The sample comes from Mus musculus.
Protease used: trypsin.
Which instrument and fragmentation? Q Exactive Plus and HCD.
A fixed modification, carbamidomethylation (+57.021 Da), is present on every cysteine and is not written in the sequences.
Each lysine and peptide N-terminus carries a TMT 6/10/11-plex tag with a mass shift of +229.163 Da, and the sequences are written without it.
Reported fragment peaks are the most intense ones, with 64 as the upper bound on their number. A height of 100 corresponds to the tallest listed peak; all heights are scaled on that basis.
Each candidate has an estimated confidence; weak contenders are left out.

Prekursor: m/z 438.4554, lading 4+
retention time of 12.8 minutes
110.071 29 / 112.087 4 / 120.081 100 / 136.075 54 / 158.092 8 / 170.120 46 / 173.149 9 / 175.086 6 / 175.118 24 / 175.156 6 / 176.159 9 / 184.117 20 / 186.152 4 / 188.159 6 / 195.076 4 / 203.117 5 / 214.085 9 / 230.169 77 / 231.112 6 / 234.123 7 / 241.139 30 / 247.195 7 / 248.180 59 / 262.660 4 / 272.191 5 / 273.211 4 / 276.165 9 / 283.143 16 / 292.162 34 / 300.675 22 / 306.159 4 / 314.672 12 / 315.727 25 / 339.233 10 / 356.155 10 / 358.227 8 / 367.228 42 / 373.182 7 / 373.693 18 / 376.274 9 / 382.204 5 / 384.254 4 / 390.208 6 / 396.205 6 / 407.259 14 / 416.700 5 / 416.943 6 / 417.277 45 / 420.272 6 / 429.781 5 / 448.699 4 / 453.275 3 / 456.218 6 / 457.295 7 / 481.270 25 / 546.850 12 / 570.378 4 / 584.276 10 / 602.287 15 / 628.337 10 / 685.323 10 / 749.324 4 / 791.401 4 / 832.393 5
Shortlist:
1. HNFYFM[Oxidation]EM[Oxidation]NTR	0.90
Chemical formula: C74[13C]4H112N19[15N]O22S2 | Calculated monoisotopic mass: 1749.7806 Da | Matched intensity: 51% | Bond coverage: 7 of 10 | Order not shown by the fragments: F5-M8
Peak identities: [(175.118, "y1"), (276.165, "y2"), (390.208, "y3"), (367.228, "b1"), (184.117, "b1^2+"), (481.270, "b2"), (241.139, "b2^2+"), (628.337, "b3"), (314.672, "b3^2+"), (791.401, "b4"), (396.205, "b4^2+"), (158.092, "y1-NH3"), (373.182, "y3-NH3"), (602.287, "y5-CH4SO"), (749.324, "y6-CH4SO"), (306.159, "b3-NH3^2+"), (339.233, "a1"), (453.275, "a2"), (110.071, "imm H"), (112.087, "imm R-NH3"), (120.081, "imm F"), (136.075, "imm Y"), (230.169, "tag ion")]